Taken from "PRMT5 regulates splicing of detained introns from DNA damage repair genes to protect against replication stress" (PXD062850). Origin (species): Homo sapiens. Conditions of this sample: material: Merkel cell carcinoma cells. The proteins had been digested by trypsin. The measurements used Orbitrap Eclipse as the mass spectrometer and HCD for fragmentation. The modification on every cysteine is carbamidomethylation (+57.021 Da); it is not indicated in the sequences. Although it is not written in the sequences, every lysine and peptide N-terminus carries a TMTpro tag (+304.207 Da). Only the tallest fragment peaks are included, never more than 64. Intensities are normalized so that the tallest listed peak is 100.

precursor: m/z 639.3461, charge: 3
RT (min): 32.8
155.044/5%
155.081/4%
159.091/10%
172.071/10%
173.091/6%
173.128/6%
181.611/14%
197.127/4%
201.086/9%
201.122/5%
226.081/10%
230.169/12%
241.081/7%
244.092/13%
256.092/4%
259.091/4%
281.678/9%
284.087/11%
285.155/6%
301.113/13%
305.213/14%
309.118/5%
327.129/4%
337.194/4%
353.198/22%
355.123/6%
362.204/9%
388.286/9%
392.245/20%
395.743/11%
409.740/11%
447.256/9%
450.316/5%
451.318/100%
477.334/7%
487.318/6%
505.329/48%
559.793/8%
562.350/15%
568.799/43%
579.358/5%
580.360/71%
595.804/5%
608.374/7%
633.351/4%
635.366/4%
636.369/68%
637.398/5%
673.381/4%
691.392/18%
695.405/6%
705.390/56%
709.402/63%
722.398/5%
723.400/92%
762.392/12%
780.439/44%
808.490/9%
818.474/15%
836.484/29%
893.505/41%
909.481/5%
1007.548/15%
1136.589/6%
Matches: {"SLMSLGNEAEEK": "99%"}
Calculated mass: 1915.0218 Da
Error: -2.8 ppm
Bonds covered: 11 of 11
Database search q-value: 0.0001
Organism: Homo sapiens
Measured neutral mass: 1915.016 Da
Order taken from the database: none
Assignments:
155.044/5% = ?
155.081/4% = ?
159.091/10% = ?
172.071/10% = GN internal
173.091/6% = EA-CO internal
173.128/6% = SL-CO internal
181.611/14% = ?
197.127/4% = ?
201.086/9% = EA internal
201.122/5% = SL internal
226.081/10% = NE-H2O internal
230.169/12% = ?
241.081/7% = EE-H2O internal
244.092/13% = NE internal
256.092/4% = ?
259.091/4% = EE internal
281.678/9% = y2-H2O²⁺
284.087/11% = ?
285.155/6% = LGN internal
301.113/13% = GNE internal
305.213/14% = whole tag
309.118/5% = ?
327.129/4% = ?
337.194/4% = ?
353.198/22% = ?
355.123/6% = ?
362.204/9% = ?
388.286/9% = ?
392.245/20% = b1
395.743/11% = ?
409.740/11% = ?
447.256/9% = ?
450.316/5% = ?
451.318/100% = y1
477.334/7% = a2
487.318/6% = b2-H2O
505.329/48% = b2
559.793/8% = ?
562.350/15% = y2-H2O
568.799/43% = ?
579.358/5% = ?
580.360/71% = y2
595.804/5% = ?
608.374/7% = a3
633.351/4% = ?
635.366/4% = ?
636.369/68% = b3
637.398/5% = ?
673.381/4% = ?
691.392/18% = y3-H2O
695.405/6% = a4
705.390/56% = b4-H2O
709.402/63% = y3
722.398/5% = ?
723.400/92% = b4
762.392/12% = ?
780.439/44% = y4
808.490/9% = a5
818.474/15% = b5-H2O
836.484/29% = b5
893.505/41% = b6
909.481/5% = y5
1007.548/15% = b7
1136.589/6% = b8